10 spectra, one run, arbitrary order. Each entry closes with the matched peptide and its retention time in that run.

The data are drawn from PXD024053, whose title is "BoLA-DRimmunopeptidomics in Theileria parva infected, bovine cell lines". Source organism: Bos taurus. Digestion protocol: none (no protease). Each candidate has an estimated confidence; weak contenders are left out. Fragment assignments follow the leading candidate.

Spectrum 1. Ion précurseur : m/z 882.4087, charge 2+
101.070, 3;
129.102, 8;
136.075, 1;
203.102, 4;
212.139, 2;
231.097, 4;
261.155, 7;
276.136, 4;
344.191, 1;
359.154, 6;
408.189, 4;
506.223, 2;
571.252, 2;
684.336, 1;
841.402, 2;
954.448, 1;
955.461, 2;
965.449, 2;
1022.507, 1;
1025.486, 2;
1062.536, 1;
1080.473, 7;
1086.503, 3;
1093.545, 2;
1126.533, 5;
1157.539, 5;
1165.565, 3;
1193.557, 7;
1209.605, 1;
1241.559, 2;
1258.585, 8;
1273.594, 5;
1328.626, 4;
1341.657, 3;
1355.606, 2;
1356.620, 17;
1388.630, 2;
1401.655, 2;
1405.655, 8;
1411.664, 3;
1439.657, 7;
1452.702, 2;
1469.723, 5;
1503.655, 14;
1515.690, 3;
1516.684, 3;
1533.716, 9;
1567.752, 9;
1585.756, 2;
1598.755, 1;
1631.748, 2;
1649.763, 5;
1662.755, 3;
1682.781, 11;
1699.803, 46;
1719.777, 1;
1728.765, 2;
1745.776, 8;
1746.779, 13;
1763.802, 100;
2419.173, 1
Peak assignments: 101.070 (Q immonium) | 136.075 (Y immonium) | 203.102 (a2) | 231.097 (b2) | 261.155 (y2) | 344.191 (y3-CH4SO) | 359.154 (b3) | 408.189 (y3) | 506.223 (b4) | 571.252 (y4) | 684.336 (y5) | 955.461 (y7) | 965.449 (b8) | 1022.507 (y8-CH4SO) | 1080.473 (b9) | 1086.503 (y8) | 1093.545 (y9-CH4SO) | 1157.539 (y9) | 1165.565 (a10) | 1193.557 (b10) | 1241.559 (y10-NH3) | 1258.585 (y10) | 1328.626 (a11) | 1341.657 (y11-CH4SO) | 1356.620 (b11) | 1388.630 (y11-NH3) | 1405.655 (y11) | 1439.657 (b12-CH4SO) | 1469.723 (y12-CH4SO) | 1503.655 (b12) | 1515.690 (y12-H2O) | 1516.684 (y12-NH3) | 1533.716 (y12) | 1567.752 (b13-CH4SO) | 1598.755 (y13-CH4SO) | 1631.748 (b13) | 1662.755 (y13) | 1763.802 (prec)
Best match: TEQFTAMRDLYM(+15.99)KN - confident
Recorded at 44.6 min

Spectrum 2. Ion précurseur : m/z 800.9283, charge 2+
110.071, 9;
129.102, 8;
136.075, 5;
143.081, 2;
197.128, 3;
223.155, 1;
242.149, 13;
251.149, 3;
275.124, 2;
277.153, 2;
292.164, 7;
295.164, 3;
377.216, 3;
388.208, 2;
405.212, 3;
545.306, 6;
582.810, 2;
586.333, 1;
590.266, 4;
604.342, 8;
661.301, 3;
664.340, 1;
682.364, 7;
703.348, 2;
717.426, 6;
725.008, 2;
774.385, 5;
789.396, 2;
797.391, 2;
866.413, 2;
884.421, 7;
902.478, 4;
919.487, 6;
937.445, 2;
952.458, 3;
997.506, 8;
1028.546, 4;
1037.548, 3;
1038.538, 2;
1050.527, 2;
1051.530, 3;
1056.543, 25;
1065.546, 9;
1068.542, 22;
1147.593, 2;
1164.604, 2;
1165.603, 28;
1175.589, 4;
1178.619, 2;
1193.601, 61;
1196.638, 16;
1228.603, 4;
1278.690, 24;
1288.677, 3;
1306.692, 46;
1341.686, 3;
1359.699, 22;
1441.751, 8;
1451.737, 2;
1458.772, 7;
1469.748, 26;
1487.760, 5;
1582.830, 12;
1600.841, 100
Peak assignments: 110.071 (H immonium) | 136.075 (Y immonium) | 143.081 (b2) | 223.155 (HI-CO internal) | 242.149 (b3) | 251.149 (HI internal) | 275.124 (HH internal) | 277.153 (y2-H2O) | 292.164 (YK internal) | 295.164 (y2) | 377.216 (a4) | 388.208 (HHI internal) | 405.212 (b4) | 545.306 (y4) | 586.333 (b6-H2O) | 604.342 (b6) | 682.364 (y5) | 717.426 (b7) | 797.391 (y6) | 866.413 (y7-H2O) | 884.421 (y7) | 919.487 (b9) | 997.506 (y8) | 1028.546 (a10) | 1038.538 (b10-H2O) | 1050.527 (y9-H2O) | 1056.543 (b10) | 1068.542 (y9) | 1165.603 (a11) | 1175.589 (b11-H2O) | 1178.619 (y10-H2O) | 1193.601 (b11) | 1196.638 (y10) | 1278.690 (a12) | 1288.677 (b12-H2O) | 1306.692 (b12) | 1341.686 (y11-H2O) | 1359.699 (y11) | 1441.751 (y12-NH3) | 1451.737 (b13-H2O) | 1458.772 (y12) | 1469.748 (b13) | 1600.841 (prec)
Best match: AAVYKALSDHHIYL - confident
Recorded at 45.3 min

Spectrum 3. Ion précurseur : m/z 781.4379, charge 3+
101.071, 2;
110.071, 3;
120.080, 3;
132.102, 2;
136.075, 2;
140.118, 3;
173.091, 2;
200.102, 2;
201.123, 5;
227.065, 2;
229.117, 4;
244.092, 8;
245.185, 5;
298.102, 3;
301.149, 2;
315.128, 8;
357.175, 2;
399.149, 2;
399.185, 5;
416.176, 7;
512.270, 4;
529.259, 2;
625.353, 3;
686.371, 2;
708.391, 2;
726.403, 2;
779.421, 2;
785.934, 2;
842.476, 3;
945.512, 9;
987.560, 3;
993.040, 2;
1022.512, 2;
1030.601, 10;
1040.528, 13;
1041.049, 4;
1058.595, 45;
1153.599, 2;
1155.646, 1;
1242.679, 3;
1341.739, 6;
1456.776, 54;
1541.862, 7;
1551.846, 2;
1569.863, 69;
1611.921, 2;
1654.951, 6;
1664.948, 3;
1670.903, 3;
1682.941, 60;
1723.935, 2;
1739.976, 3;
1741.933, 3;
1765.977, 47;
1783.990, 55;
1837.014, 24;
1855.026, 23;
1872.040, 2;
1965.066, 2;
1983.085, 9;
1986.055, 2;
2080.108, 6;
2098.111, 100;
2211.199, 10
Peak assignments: 101.071 (Q immonium) | 132.102 (y1) | 136.075 (Y immonium) | 173.091 (TA internal) | 200.102 (AQ internal) | 201.123 (DL-CO internal) | 229.117 (DL internal) | 244.092 (QD internal) | 245.185 (y2) | 301.149 (TAQ internal) | 315.128 (AQD internal) | 357.175 (QDL internal) | 399.185 (PSVD internal) | 416.176 (TAQD internal) | 512.270 (PSVDL internal) | 625.353 (PSVDLL internal) | 945.512 (b8) | 1030.601 (a9) | 1041.049 (b19-NH3 2+) | 1058.595 (b9) | 1155.646 (b10) | 1242.679 (b11) | 1341.739 (b12) | 1456.776 (b13) | 1541.862 (a14) | 1551.846 (b14-H2O) | 1569.863 (b14) | 1654.951 (a15) | 1682.941 (b15) | 1765.977 (b16-H2O) | 1783.990 (b16) | 1837.014 (b17-H2O) | 1855.026 (b17) | 1965.066 (b18-H2O) | 1983.085 (b18) | 2080.108 (b19-H2O) | 2098.111 (b19) | 2211.199 (b20)
Best match: APSKRELYIPSVDLLTAQDLL - confident
Recorded at 73.7 min

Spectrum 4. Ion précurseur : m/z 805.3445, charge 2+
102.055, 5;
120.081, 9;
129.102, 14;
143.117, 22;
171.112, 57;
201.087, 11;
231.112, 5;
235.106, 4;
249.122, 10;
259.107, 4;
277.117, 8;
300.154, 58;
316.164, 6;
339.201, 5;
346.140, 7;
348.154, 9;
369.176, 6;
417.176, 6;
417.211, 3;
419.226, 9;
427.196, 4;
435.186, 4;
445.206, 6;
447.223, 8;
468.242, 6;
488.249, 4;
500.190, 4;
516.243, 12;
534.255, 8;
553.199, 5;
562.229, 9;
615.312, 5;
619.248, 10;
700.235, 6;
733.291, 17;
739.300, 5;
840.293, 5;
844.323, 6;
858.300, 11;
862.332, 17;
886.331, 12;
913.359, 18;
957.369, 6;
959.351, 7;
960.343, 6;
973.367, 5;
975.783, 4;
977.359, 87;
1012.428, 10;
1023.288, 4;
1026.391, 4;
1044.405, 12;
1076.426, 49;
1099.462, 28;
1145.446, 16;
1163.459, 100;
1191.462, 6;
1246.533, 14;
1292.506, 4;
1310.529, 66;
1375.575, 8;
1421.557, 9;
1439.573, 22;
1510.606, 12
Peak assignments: 102.055 (y1-H2O) | 120.081 (F immonium) | 143.117 (a2) | 171.112 (b2) | 201.087 (AE internal) | 235.106 (FS internal) | 249.122 (EF-CO internal) | 259.107 (EF-H2O internal) | 277.117 (EF internal) | 300.154 (b3) | 348.154 (AEF internal) | 419.226 (a4) | 435.186 (AEFS internal) | 447.223 (b4) | 516.243 (b5-H2O) | 534.255 (b5) | 562.229 (y5) | 615.312 (b6-H2O) | 619.248 (y6) | 733.291 (y7) | 844.323 (y8-H2O) | 862.332 (y8) | 913.359 (y9-CH4SO) | 959.351 (y9-H2O) | 977.359 (y9) | 1012.428 (y10-CH4SO) | 1076.426 (y10) | 1099.462 (y11-CH4SO) | 1145.446 (y11-H2O) | 1163.459 (y11) | 1246.533 (y12-CH4SO) | 1292.506 (y12-H2O) | 1310.529 (y12) | 1375.575 (y13-CH4SO) | 1421.557 (y13-H2O) | 1439.573 (y13) | 1510.606 (y14)
Best match: VAEFSVDENGHM(+15.99)SAT - confident
Recorded at 37.8 min

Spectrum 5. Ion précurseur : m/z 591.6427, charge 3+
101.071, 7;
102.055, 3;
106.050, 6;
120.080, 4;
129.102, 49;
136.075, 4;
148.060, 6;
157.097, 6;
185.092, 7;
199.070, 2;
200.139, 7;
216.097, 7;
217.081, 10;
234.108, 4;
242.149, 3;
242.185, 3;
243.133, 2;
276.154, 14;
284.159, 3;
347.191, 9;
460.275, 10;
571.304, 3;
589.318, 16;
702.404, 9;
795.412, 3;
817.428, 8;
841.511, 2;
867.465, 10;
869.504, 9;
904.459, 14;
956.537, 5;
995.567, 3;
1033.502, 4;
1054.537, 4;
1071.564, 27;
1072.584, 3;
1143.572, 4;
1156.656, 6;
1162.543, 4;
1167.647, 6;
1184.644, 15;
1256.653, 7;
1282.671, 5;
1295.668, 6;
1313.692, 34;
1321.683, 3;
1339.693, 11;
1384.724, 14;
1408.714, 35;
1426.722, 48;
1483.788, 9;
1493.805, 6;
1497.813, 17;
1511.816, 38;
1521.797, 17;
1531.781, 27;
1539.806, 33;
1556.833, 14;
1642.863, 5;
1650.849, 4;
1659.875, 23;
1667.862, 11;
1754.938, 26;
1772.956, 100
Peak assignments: 101.071 (Q immonium) | 102.055 (E immonium) | 106.050 (y1) | 157.097 (a2) | 185.092 (b2) | 216.097 (y2-H2O) | 217.081 (y2-NH3) | 234.108 (y2) | 284.159 (b3) | 347.191 (y3) | 867.465 (b8) | 995.567 (b9) | 1167.647 (b11) | 1282.671 (b12) | 1321.683 (b13-H2O) | 1339.693 (b13) | 1408.714 (b14-H2O) | 1426.722 (b14) | 1511.816 (a15) | 1521.797 (b15-H2O) | 1539.806 (b15) | 1650.849 (b16-NH3) | 1667.862 (b16)
Best match: SPVGQRIEKATDGSLQS - confident
Likely interfering peptide: LKKLQEESDLELAKE (3+), giving 148.060 (y1) | 242.185 (b2) | 276.154 (y2) | 460.275 (y4) | 589.318 (y5) | 702.404 (y6) | 817.428 (y7) | 869.504 (b7) | 904.459 (y8) | 956.537 (b8) | 1033.502 (y9) | 1071.564 (b9) | 1162.543 (y10) | 1184.644 (b10) | 1313.692 (b11) | 1497.813 (b13) | 1531.781 (y13) | 1659.875 (y14)
Recorded at 34.7 min

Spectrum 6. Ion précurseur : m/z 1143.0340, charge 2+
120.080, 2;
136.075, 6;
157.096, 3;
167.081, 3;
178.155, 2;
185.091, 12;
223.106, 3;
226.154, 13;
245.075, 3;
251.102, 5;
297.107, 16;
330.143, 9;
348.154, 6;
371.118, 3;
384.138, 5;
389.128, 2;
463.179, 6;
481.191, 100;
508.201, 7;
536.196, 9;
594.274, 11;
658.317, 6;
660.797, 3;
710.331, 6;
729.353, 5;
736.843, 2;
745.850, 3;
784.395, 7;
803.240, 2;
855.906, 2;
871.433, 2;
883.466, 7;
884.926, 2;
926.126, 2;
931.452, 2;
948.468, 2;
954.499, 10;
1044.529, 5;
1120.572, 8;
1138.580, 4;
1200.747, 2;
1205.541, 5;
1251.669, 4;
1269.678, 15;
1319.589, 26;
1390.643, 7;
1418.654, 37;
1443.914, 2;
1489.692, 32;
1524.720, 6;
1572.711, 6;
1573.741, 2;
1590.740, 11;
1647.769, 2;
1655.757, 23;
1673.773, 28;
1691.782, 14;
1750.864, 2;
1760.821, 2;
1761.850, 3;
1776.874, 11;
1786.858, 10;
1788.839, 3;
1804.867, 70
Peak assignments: 120.080 (F immonium) | 136.075 (Y immonium) | 157.096 (PS-CO internal) | 167.081 (PS-H2O internal) | 185.091 (PS internal) | 223.106 (SY-CO internal) | 226.154 (PK internal) | 245.075 (b2) | 251.102 (SY internal) | 297.107 (y2) | 330.143 (PSY-H2O internal) | 348.154 (PSY internal) | 371.118 (b4-H2O) | 384.138 (y3) | 389.128 (b4) | 463.179 (y4-H2O) | 481.191 (y4) | 508.201 (a5) | 536.196 (b5) | 594.274 (y5) | 658.317 (PPSYNV internal) | 948.468 (y9-H2O) | 1205.541 (b11) | 1319.589 (b12) | 1418.654 (b13) | 1489.692 (b14) | 1524.720 (y14) | 1590.740 (b15) | 1673.773 (b16-H2O) | 1691.782 (b16) | 1776.874 (a17) | 1786.858 (b17-H2O) | 1804.867 (b17)
Best match: DESGFPKPPSYNVATTLPSYD - confident
Recorded at 66.9 min

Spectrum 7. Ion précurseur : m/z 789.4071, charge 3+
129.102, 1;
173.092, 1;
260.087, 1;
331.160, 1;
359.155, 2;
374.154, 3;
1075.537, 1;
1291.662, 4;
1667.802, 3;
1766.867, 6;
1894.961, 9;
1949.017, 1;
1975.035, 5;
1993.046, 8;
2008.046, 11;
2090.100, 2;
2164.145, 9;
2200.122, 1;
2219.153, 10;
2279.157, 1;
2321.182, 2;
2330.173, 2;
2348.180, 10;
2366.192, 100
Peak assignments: 260.087 (b3) | 331.160 (a4) | 359.155 (b4) | 374.154 (y3) | 1075.537 (b10) | 1291.662 (y11) | 1667.802 (y14) | 1766.867 (y15) | 1894.961 (y16) | 1975.035 (b18-H2O) | 1993.046 (b18) | 2008.046 (y17) | 2090.100 (b19) | 2164.145 (y19) | 2219.153 (b20) | 2279.157 (y20) | 2366.192 (prec)
Best match: SDGVIKVFNDMKVRKSSTPEE - confident
Recorded at 40.4 min

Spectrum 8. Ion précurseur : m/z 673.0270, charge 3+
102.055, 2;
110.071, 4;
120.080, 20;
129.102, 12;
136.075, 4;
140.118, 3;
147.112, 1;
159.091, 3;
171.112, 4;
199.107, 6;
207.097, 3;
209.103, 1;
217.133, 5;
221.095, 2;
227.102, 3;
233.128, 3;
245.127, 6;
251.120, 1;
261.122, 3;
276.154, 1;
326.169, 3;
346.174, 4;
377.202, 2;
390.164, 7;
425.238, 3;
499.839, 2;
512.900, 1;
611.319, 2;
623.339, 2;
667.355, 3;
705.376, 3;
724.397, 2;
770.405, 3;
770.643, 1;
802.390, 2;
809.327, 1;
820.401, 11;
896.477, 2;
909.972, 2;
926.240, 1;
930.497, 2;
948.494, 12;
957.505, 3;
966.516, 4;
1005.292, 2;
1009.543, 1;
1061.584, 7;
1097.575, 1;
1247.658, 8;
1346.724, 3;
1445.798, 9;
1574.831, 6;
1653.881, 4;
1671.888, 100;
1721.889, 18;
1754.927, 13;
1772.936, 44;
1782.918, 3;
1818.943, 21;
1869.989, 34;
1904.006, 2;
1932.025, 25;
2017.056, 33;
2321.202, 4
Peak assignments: 102.055 (E immonium) | 120.080 (F immonium) | 129.102 (y1-H2O) | 147.112 (y1) | 159.091 (W immonium) | 171.112 (PT-CO internal) | 199.107 (PT internal) | 217.133 (a2) | 227.102 (PE internal) | 245.127 (b2) | 276.154 (y2) | 326.169 (PEV internal) | 346.174 (b3) | 377.202 (y3) | 425.238 (PEVV internal) | 611.319 (PEVVW internal) | 623.339 (PTPEVV internal) | 705.376 (y7) | 724.397 (PEVVWL internal) | 770.405 (b7) | 802.390 (y8-H2O) | 820.401 (y8) | 948.494 (y9) | 1061.584 (y10) | 1247.658 (y11) | 1346.724 (y12) | 1445.798 (y13) | 1574.831 (y14) | 1653.881 (y15-H2O) | 1671.888 (y15) | 1754.927 (y16-H2O) | 1772.936 (y16) | 1869.989 (y17) | 2017.056 (prec)
Best match: FPTPEVVWLKDGSLATEK - confident
Recorded at 61.2 min

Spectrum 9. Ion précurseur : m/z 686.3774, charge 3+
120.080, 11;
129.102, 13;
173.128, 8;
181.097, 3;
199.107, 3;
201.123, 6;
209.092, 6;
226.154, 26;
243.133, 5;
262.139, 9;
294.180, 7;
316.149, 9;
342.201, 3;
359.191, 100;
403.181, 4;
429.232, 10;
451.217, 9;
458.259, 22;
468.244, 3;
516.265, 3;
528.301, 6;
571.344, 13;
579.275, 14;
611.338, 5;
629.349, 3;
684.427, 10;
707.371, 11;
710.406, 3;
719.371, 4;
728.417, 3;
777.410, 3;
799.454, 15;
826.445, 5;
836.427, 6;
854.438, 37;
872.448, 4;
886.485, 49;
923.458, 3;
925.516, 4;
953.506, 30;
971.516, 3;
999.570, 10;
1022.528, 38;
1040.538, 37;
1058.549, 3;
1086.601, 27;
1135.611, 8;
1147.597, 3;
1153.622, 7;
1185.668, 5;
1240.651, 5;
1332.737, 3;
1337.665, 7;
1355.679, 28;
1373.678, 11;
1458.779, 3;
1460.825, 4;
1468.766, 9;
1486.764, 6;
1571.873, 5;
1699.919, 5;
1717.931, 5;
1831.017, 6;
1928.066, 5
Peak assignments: 120.080 (F immonium) | 173.128 (SI-CO internal) | 199.107 (a2) | 201.123 (SI internal) | 209.092 (b2-H2O) | 226.154 (PK internal) | 243.133 (IE internal) | 262.139 (y2) | 316.149 (ISD internal) | 342.201 (DLL internal) | 359.191 (y3) | 403.181 (SISD internal) | 429.232 (ISDL internal) | 451.217 (b4-H2O) | 458.259 (y4) | 468.244 (PIEQ internal) | 571.344 (y5) | 579.275 (b5-H2O) | 684.427 (y6) | 707.371 (b6-H2O) | 799.454 (y7) | 854.438 (b7-H2O) | 872.448 (b7) | 886.485 (y8) | 953.506 (b8-H2O) | 971.516 (b8) | 999.570 (y9) | 1040.538 (b9-H2O) | 1058.549 (b9) | 1086.601 (y10) | 1153.622 (b10-H2O) | 1185.668 (y11) | 1240.651 (b11-H2O) | 1332.737 (y12) | 1355.679 (b12-H2O) | 1373.678 (b12) | 1458.779 (a13) | 1460.825 (y13) | 1468.766 (b13-H2O) | 1486.764 (b13) | 1571.873 (y14-NH3) | 1699.919 (y15-H2O) | 1717.931 (y15) | 1831.017 (y16) | 1928.066 (y17)
Best match: EPIEQKFVSISDLLVPKD - confident
Recorded at 71.2 min

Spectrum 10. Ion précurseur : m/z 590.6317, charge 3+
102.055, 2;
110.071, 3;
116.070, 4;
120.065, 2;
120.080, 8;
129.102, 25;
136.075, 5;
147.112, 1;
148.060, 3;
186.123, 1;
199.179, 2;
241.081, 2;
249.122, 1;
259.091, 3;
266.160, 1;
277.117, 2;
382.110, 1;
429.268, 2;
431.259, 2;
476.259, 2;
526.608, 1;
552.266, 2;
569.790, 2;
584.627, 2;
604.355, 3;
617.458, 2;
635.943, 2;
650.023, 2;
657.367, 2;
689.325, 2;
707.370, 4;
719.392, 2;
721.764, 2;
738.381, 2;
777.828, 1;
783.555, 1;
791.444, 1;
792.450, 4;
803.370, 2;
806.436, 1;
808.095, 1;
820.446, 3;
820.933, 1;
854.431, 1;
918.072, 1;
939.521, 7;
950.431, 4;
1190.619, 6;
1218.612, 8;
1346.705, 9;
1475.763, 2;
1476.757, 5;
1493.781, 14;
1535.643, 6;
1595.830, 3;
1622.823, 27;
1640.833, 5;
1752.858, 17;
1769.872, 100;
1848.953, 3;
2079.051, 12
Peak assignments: 102.055 (E immonium) | 110.071 (H immonium) | 120.080 (F immonium) | 136.075 (Y immonium) | 148.060 (y1) | 259.091 (y2-H2O) | 476.259 (b4) | 552.266 (y4) | 584.627 (prec-H2O 3+) | 604.355 (b5) | 689.325 (y5) | 707.370 (b6) | 738.381 (b12-H2O 2+) | 792.450 (a7) | 803.370 (y6) | 820.446 (b7) | 950.431 (y7) | 1190.619 (a10) | 1218.612 (b10) | 1346.705 (b11) | 1475.763 (b12-H2O) | 1476.757 (b12-NH3) | 1493.781 (b12) | 1622.823 (b13) | 1769.872 (prec)
Best match: GRVYKCLFNHKFEE - confident
Recorded at 35.2 min